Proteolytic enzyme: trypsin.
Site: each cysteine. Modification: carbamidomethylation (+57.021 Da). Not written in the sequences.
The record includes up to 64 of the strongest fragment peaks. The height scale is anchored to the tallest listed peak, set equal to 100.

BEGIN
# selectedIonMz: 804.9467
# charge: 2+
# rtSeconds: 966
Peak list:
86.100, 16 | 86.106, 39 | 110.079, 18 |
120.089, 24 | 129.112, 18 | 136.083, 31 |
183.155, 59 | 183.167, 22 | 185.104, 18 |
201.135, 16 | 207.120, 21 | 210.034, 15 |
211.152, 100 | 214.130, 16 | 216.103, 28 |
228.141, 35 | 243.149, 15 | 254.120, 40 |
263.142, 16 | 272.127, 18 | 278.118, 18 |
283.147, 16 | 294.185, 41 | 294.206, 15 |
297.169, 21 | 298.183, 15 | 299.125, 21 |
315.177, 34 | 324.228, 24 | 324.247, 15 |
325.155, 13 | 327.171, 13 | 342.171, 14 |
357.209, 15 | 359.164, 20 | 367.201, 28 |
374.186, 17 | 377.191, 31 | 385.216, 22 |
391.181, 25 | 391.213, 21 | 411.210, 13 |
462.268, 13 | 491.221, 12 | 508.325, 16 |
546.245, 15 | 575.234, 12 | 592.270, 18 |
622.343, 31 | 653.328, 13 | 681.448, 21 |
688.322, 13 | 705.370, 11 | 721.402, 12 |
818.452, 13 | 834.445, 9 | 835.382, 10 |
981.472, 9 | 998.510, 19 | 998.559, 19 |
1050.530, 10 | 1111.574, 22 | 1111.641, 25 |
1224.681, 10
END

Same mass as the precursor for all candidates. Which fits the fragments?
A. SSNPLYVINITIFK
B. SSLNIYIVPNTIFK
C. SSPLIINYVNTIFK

Chosen: C (SSPLIINYVNTIFK). Number of matched b and y ions: 2 for A, 4 for B and 9 for C.

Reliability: near certain, 99%
Peak identities:
294.185	y(2)
254.120	b(3)-H2O
622.343	y(5)
367.201	b(4)-H2O
1111.641	y(9)
385.216	b(4)
998.510	y(8)
272.127	b(3)
508.325	y(4)
86.100	L/I immonium
721.402	y(6)
1224.681	y(10)
981.472	y(8)-NH3